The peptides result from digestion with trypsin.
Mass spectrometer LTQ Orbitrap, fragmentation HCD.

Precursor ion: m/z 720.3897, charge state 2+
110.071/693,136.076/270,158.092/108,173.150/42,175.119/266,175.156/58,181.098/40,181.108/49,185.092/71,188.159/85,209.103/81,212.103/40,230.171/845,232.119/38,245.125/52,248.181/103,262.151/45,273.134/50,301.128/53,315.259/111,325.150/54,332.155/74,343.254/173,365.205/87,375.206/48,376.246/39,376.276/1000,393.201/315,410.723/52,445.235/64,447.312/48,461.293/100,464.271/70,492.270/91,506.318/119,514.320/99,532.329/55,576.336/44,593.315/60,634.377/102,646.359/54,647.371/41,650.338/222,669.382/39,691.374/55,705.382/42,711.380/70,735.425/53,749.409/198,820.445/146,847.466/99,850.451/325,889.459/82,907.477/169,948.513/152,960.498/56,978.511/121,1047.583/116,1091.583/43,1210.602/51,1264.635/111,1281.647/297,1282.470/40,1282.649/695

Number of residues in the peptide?
It has 12 residues.

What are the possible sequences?
(tmt)-M(diox)VTGVASALSSR (0.90)

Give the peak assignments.
mz,ion
175.119,y1
262.151,y2
691.374,y7
847.466,y9
948.513,y10
1047.583,y11
393.201,b1
492.270,b2
593.315,b3
650.338,b4
749.409,b5
820.445,b6
907.477,b7
978.511,b8
158.092,y1-17
245.125,y2-17
332.155,y3-17
889.459,b7-18
960.498,b8-18
365.205,a1
464.271,a2
711.380,precursor-18(2+)
230.171,tag ion

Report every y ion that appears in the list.
y1, y2, y7, y9, y10 and y11.

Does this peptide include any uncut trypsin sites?
None.